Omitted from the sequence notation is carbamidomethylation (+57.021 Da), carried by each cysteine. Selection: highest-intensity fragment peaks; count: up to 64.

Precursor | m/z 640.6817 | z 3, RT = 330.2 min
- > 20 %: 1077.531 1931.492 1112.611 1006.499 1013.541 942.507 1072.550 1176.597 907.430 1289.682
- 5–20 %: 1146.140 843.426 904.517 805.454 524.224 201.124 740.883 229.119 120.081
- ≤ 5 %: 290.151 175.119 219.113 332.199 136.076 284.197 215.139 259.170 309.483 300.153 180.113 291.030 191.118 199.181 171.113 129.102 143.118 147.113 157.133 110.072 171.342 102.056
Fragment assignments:
mz,ion
175.119,y1
907.430,y7
1006.499,y8
1077.531,y9
1176.597,y10
1289.682,y11
229.119,b2
300.153,b3
843.426,y7-CH4SO
1013.541,y9-CH4SO
1112.611,y10-CH4SO
201.124,a2
284.197,internal LVA
290.151,internal AFA
332.199,internal FAL
102.056,imm(E)
120.081,imm(F)
Top candidate: VEAFALLVAVVEDM[Oxidation]NKR
P(correct): 99%
Explained intensity: 62% | Bond coverage: 8 of 16 | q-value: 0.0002 | Source protein: HEAT repeat-containing protein (BN1205_026320, B6KJ39) | Protein positions: 188-204 | Organism: Toxoplasma gondii | Precursor neutral mass: 1919.023 Da

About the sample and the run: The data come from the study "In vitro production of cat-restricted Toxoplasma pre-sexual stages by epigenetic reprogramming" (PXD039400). The study's record names Homo sapiens and Toxoplasma gondii RH. Sample conditions: strain: RH AP2XII-1 mAID / AP2XI-2 mAID; material: infected human foreskin fibroblast cells; genotype: AP2XII-1 and AP2XI-2 conditional double knockdown (auxin-inducible degron); treatment: indole-3-acetic acid (AP2 depletion); time: 48 h; medium: DMEM with 10% fetal bovine serum. Proteins were digested with trypsin. The instrument used was Q Exactive HF.